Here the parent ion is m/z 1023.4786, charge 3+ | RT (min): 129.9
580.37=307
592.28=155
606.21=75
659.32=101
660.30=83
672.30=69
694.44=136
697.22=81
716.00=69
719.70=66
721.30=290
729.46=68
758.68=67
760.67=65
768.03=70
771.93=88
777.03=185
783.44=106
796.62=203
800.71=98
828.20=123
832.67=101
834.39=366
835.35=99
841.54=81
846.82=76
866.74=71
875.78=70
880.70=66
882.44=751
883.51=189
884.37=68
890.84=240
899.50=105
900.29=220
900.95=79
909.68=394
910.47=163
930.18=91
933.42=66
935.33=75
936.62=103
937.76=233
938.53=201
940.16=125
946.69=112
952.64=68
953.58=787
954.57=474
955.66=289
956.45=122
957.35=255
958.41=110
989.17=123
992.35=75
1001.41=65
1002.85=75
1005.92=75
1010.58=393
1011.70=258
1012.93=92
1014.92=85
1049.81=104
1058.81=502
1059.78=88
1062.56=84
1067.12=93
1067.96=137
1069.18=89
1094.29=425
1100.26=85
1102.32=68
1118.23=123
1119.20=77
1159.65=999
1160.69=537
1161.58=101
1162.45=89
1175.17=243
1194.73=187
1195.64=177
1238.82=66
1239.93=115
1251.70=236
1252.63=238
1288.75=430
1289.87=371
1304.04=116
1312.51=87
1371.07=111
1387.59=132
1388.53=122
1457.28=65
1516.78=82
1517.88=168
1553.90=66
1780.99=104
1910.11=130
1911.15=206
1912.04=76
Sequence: [+229.1629]-GFDM[+15.9949]SVAGPSGPGFEVEPEVLEEC[+57.0215]QR (confidence 99%)
Modifications: a TMT 6/10/11-plex tag on the N-terminus, oxidation on M4 and carbamidomethylation on C24 | Chemical formula: C129[13C]4H203N32[15N]O46S2 | Mass error: +1.1 ppm | Measured neutral mass: 3067.414 Da | Cleavage: one end was not made by the enzyme | Order taken from the database: G1-S5, P9-S10, P12-F14, C24-R26
Fragment assignments:
* 580.37 = y9 2+
* 592.28 = y4
* 694.44 = y11 2+ or b13-H2O 2+
* 721.30 = y5
* 768.03 = b14-H2O 2+
* 777.03 = b14 2+
* 783.44 = b5
* 832.67 = y13 2+ or b15-H2O 2+
* 834.39 = y6
* 835.35 = y6 M+1
* 841.54 = b15 2+
* 882.44 = b6
* 883.51 = b6 M+1
* 909.68 = y15 2+
* 933.42 = y7
* 946.69 = b17-H2O 2+
* 953.58 = b7
* 954.57 = b7 M+1
* 1010.58 = b8
* 1011.70 = b8 M+1
* 1058.81 = y19 2+
* 1062.56 = y8
* 1094.29 = y20 2+
* 1118.23 = b20 2+
* 1159.65 = y9
* 1160.69 = y9 M+1
* 1194.73 = b10
* 1195.64 = b10 M+1
* 1251.70 = b11
* 1288.75 = y10
* 1289.87 = y10 M+1
* 1304.04 = b23 2+
* 1516.78 = y12
* 1780.99 = b16
* 1910.11 = b17

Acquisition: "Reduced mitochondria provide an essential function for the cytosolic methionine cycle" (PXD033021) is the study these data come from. Sample species: Paratrimastix pyriformis. Sample details: material: cells; tmt channels: differential centrifugation subcellular fractions (LOPIT). The proteins had been digested by trypsin. How were the spectra acquired? On Orbitrap Fusion, using CID. Fragment m/z values are accurate only to about 0.5.